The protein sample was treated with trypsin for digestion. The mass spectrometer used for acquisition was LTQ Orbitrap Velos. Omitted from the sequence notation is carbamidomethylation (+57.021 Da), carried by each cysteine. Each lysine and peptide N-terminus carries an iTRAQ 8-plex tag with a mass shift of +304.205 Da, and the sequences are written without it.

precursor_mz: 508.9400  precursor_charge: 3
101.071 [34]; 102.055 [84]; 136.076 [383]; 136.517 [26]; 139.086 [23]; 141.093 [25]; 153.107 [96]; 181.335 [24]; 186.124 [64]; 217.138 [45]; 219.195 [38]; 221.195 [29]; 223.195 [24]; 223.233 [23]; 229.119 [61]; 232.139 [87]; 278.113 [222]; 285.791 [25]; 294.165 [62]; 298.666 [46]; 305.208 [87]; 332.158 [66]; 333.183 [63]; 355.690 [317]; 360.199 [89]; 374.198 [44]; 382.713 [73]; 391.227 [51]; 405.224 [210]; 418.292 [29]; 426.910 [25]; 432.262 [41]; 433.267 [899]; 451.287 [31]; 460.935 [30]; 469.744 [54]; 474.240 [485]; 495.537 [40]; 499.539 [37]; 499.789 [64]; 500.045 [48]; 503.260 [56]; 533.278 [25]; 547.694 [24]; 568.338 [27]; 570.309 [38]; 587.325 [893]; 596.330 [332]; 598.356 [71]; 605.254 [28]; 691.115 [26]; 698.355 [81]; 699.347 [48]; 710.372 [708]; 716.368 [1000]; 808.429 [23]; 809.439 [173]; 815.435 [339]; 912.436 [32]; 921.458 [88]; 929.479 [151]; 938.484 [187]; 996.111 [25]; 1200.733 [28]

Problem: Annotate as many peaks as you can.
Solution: 101.07 = imm(Q), 102.06 = imm(E), 136.08 = imm(Y), 229.12 = int. VE, 232.14 = y2, 278.11 = int. YN, 294.17 = y5^2, 360.20 = y3, 433.27 = b1, 474.24 = y4, 503.26 = prec-NH3^3, 568.34 = a2, 587.33 = y5, 596.33 = b2, 698.36 = y6-H2O, 699.35 = y6-NH3, 710.37 = b3, 716.37 = y6, 809.44 = b4, 815.44 = y7, 912.44 = y8-NH3, 921.46 = b5-NH3, 929.48 = y8, 938.48 = b5

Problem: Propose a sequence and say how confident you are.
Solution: QYNVELNQGR - 0.99

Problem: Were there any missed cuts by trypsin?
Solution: No site was missed.

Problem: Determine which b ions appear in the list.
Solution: b1, b2, b3, b4 and b5.